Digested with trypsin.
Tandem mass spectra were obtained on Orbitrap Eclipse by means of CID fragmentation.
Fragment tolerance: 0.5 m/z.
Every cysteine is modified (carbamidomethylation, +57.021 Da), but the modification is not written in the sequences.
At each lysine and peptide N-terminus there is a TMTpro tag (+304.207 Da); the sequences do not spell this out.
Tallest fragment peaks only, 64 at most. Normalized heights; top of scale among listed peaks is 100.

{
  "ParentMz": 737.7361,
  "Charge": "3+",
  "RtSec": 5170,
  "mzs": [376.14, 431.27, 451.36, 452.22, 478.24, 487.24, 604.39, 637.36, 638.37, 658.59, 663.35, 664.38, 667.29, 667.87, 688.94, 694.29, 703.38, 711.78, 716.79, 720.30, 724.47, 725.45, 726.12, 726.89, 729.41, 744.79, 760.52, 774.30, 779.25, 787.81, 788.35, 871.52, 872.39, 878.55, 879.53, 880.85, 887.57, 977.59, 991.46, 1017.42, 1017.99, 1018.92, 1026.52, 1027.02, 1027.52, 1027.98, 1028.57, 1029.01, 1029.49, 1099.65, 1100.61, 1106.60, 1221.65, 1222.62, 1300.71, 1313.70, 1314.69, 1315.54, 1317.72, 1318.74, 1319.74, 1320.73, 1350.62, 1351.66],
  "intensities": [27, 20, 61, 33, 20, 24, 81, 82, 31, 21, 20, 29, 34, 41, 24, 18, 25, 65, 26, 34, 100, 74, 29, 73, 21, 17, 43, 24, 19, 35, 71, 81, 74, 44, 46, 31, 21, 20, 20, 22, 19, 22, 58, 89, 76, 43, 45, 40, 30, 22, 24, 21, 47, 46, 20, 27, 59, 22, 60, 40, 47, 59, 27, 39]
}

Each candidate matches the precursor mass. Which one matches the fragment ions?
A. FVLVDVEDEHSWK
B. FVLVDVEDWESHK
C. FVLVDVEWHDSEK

A
b and y ions matched: 16 for A, 11 for B and 10 for C.

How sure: confident, 99%
Peak identities: 451.36 y1; 637.36 y2; 724.47 y3; 431.27 y4++; 667.29 y8++; 774.30 y10++; 664.38 b3; 878.55 b5; 977.59 b6; 1106.60 b7; 1221.65 b8; 1350.62 b9; 744.79 b10++; 788.35 b11++; 658.59 y8-H2O++; 880.85 b12++ or y12++; 638.37 y2 iso1; 1222.62 b8 iso1